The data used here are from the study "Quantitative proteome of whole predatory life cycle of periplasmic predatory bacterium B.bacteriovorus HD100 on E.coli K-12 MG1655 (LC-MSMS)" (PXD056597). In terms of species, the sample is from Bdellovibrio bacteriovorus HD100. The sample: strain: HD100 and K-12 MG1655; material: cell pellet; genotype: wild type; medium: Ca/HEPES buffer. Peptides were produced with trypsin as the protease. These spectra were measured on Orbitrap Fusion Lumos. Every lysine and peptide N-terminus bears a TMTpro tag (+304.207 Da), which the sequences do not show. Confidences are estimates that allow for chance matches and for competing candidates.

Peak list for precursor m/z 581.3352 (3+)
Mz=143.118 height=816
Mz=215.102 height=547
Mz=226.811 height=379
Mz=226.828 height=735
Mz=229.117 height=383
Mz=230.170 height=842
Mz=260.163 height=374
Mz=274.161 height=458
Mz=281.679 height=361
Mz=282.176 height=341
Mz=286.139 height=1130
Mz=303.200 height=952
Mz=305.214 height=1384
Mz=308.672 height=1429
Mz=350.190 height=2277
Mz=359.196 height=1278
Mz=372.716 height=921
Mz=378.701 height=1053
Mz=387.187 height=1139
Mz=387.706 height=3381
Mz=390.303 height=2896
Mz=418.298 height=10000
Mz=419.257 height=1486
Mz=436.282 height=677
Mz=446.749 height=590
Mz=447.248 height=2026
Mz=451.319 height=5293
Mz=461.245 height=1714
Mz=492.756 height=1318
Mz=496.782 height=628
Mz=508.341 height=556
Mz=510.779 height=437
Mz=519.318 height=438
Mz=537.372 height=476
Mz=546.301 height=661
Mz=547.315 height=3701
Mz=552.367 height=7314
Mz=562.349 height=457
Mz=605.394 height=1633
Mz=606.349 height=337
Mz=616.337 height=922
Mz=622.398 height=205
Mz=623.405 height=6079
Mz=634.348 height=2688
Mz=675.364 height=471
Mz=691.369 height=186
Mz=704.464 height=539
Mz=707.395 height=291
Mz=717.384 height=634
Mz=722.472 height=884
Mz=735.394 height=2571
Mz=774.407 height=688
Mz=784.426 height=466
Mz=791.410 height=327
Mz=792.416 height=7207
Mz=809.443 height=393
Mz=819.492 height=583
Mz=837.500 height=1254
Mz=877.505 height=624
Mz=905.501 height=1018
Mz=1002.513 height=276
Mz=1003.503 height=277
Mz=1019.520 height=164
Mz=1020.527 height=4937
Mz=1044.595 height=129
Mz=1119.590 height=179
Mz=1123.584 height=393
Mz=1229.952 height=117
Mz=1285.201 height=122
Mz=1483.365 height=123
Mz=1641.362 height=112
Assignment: NQSTGIDVATK [0.99]
Mods: only the fixed ones; Elemental formula: C62[13C]14H130N16[15N]4O25; Precursor error: -1.7 ppm; Matched intensity: 59%; Cleavages seen: 10 of 10; Taxon: Bdellovibrio bacteriovorus; Precursor neutral mass: 1740.984 Da; Stretches of unproven order: none
Peak identities: 451.32 y1, 552.37 y2, 623.41 y3, 722.47 y4, 837.50 y5, 419.26 b1, 547.32 b2, 634.35 b3, 735.39 b4, 792.42 b5, 905.50 b6, 1020.53 b7, 1119.59 b8, 605.39 y3-H2O, 303.20 y3-H2O^2, 704.46 y4-H2O, 819.49 y5-H2O, 616.34 b3-H2O, 717.38 b4-H2O, 774.41 b5-H2O, 1002.51 b7-H2O, 1003.50 b7-NH3, 519.32 a2, 606.35 a3, 707.40 a4, 877.51 a6, 215.10 internal-DV, 229.12 internal-ID, 286.14 internal-GID, 387.19 internal-TGID, 305.21 intact tag